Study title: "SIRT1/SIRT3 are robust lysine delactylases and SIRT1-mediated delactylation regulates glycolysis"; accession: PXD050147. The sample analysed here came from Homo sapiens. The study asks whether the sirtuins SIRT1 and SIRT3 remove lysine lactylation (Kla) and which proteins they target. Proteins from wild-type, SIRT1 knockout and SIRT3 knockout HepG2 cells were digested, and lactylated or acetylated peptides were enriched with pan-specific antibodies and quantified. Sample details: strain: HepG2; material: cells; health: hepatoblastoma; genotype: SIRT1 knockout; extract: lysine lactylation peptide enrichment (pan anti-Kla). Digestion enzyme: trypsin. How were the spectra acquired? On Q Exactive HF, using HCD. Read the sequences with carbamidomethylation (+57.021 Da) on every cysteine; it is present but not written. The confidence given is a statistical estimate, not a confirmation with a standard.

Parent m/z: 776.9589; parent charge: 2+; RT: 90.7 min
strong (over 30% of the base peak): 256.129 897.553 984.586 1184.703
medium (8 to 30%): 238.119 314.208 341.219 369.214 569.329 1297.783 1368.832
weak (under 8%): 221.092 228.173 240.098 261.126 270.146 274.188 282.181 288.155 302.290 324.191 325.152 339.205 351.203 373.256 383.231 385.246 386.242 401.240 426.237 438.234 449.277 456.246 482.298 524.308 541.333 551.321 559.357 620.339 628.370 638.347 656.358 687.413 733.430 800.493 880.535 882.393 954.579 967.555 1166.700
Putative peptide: SPALK[+72.0211]SPLQSVVVR, probability 0.75; alternatively anything else, probability 0.25
Observed mass: 1551.903 Da
Peak annotations:
y2	274.188
y3	373.256
y5	559.357
y6	687.413
y7	800.493
y8	897.553
y8 2+	449.277
y9	984.586
y10	1184.703
y11	1297.783
y12	1368.832
b3	256.129
b4	369.214
b5	569.329
b6	656.358
y8-NH3	880.535
y9-NH3	967.555
y10-H2O	1166.700
b3-H2O	238.119
b4-H2O	351.203
b5-H2O	551.321
b6-H2O	638.347
a4	341.219
a5	541.333
a6	628.370
internal K[+72.0211]S-H2O	270.146
internal PAL	282.181
internal K[+72.0211]S	288.155
internal LK[+72.0211]	314.208
internal PLQ	339.205
internal LK[+72.0211]S-H2O	383.231
internal ALK[+72.0211]	385.246
internal LK[+72.0211]S	401.240
internal SPLQ	426.237
internal PALK[+72.0211]	482.298